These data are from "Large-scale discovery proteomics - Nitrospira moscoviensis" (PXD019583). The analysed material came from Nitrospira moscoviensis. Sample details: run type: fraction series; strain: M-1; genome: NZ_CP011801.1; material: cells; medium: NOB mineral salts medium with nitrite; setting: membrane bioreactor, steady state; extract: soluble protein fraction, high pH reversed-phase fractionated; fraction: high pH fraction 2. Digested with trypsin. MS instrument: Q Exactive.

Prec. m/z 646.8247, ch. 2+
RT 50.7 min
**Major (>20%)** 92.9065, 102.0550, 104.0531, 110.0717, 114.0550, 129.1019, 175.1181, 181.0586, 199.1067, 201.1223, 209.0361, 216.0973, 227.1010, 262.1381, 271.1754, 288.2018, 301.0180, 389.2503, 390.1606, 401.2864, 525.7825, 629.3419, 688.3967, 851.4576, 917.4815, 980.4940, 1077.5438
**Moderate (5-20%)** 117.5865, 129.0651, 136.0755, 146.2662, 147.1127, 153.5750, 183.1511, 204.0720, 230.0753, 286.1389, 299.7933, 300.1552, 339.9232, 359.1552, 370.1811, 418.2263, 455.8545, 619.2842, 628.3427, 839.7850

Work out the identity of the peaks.
y1 +R 175.1181, y2 +I 288.2018, y3 +T 389.2503, y6 +ALD 688.3967, y7 +Y 851.4576, y8 +E 980.4940, y9 +P 1077.5438, b2 +TN 216.0973, y2-NH3 271.1754, internal-ALD 300.1552, imm. E 102.0550, imm. Y 136.0755

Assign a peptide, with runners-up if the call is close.
TNPEYALDTIR
How sure: 99%

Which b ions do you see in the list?
b2.

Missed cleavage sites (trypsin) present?
Zero.

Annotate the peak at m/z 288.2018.
The signal at m/z 288.2018 is annotated y2: the last 2 residues (IR), charge 1+.